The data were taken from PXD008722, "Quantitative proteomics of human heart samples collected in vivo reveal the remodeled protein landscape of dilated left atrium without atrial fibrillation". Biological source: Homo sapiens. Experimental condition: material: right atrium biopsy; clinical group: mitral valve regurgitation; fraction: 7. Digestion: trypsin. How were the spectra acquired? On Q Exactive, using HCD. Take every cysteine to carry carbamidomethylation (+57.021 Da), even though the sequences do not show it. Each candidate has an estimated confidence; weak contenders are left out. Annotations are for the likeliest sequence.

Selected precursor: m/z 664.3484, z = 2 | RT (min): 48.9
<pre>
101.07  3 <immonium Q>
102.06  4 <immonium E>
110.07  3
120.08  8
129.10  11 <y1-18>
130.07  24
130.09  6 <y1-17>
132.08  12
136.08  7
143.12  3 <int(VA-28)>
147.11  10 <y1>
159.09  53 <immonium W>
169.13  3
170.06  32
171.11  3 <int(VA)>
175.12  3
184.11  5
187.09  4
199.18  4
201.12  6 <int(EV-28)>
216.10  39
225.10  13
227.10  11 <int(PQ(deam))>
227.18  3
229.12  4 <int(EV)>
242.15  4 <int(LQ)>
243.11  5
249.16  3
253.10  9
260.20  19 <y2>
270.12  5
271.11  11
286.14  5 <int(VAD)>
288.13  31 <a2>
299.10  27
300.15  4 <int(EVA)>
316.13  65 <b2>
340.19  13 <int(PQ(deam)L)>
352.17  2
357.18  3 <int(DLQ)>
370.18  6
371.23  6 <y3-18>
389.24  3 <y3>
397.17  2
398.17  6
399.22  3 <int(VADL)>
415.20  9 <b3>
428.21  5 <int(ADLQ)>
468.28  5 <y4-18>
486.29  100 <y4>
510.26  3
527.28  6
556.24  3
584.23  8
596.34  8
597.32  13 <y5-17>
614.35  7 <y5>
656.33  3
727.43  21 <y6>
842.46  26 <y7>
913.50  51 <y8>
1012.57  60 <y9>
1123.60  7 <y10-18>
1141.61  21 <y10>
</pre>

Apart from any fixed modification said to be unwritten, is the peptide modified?
Yes, report deamidation on Q9.

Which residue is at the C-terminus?
Lysine, i.e. K.

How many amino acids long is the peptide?
Its length is 11 residues.

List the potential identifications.
WEVADLQPQ(deam)LK 99%

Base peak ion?
The signal at m/z 486.29 corresponds to y4, namely the last 4 residues (PQLK), charge 1+.

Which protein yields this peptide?
Cytochrome b-c1 complex subunit 2, mitochondrial (UQCRC2, P22695), residues 149 to 159.